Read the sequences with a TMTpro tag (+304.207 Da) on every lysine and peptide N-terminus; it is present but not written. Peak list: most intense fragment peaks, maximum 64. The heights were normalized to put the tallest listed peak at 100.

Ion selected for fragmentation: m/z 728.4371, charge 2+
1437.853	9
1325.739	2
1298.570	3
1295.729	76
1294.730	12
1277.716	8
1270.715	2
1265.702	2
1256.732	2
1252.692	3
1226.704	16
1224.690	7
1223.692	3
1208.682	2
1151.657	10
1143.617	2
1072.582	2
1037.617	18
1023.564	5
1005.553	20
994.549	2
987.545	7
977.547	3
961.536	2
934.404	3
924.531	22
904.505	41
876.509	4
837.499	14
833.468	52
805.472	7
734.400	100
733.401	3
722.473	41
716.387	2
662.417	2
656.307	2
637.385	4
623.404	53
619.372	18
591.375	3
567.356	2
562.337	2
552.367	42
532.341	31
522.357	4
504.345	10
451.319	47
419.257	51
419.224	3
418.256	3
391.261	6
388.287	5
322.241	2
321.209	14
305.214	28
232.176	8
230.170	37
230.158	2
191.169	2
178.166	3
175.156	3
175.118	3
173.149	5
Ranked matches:
1. NLSDVATK, probability 99%
PTMs: only the fixed ones
Calculated monoisotopic mass: 1454.8590 Da
Error: +0.5 ppm
Intensity explained: 68%
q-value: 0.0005
From protein: Junction plakoglobin (Jup, Q02257)
Position in protein: 378-385
Taxon: Mus musculus
Residues whose order the peaks leave open: none
Labelled peaks: 451.319 -> y1, 552.367 -> y2, 623.404 -> y3, 722.473 -> y4, 837.499 -> y5, 924.531 -> y6, 1037.617 -> y7, 419.257 -> b1, 532.341 -> b2, 619.372 -> b3, 734.400 -> b4, 833.468 -> b5, 904.505 -> b6, 1005.553 -> b7, 716.387 -> b4-H2O, 987.545 -> b7-H2O, 391.261 -> a1, 504.345 -> a2, 591.375 -> a3, 805.472 -> a5, 876.509 -> a6, 305.214 -> intact tag

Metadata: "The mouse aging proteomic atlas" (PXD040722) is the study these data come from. Source species: Mus musculus. Recorded for this sample: strain: C57BL/6J; genotype: wild type; mixed in run: ages 6, 15, 24 and 30 months. Digestion was done with trypsin. Instrument of acquisition: Orbitrap Fusion Lumos.